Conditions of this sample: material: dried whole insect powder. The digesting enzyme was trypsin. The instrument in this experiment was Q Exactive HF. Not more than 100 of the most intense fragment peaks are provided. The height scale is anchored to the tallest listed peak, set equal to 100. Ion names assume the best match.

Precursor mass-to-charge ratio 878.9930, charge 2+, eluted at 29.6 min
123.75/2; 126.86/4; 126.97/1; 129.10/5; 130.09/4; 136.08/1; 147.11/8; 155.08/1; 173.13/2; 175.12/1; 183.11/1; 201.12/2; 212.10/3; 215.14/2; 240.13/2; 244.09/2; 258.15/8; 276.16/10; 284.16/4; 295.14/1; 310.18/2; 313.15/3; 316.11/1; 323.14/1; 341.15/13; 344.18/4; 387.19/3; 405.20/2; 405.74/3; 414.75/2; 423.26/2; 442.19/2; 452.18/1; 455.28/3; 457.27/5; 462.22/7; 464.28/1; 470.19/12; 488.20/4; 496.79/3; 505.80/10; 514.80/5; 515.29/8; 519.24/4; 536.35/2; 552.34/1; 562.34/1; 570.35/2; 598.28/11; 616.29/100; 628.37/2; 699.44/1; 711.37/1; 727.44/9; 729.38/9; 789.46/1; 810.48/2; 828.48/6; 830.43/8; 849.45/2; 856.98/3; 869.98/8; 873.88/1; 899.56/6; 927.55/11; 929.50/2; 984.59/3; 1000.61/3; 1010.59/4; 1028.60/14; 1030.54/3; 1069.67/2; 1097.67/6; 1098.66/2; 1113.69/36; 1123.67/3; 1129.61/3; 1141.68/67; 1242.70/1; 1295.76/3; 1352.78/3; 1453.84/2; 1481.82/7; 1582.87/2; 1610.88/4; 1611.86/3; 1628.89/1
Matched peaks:
129.10 y1-H2O
130.09 y1-NH3
147.11 y1
155.08 b2-H2O
173.13 internal VT-CO
183.11 internal VT-H2O
201.12 internal VT
212.10 internal PGG
215.14 internal TL
244.09 internal GGE
258.15 y2-H2O
276.16 y2
316.11 internal GEE
341.15 internal PGGE
387.19 y3-H2O
405.20 y3
405.74 b8-H2O^2
414.75 b8^2
455.28 b9-H2O^2
462.22 y4
464.28 b9^2
470.19 internal PGGEE
505.80 b10-H2O^2
514.80 b10^2
515.29 b5
519.24 y5
562.34 b11-H2O^2
598.28 y6-H2O
616.29 y6
628.37 b6
699.44 a7
711.37 y7-H2O
727.44 b7
729.38 y7
810.48 b8-H2O
828.48 b8
830.43 y8
869.98 parent-H2O^2
899.56 a9
927.55 b9
929.50 y9
1000.61 a10
1010.59 b10-H2O
1028.60 b10
1030.54 y10
1113.69 a11
1123.67 b11-H2O
1129.61 y11
1141.68 b11
1242.70 y12
1295.76 b13
1352.78 b14
1481.82 b15
1582.87 a16
1610.88 b16
Assignment: ATK[Trimethyl]GDLVTVTLPGGEEK (70%)
Precursor neutral mass: 1755.971 Da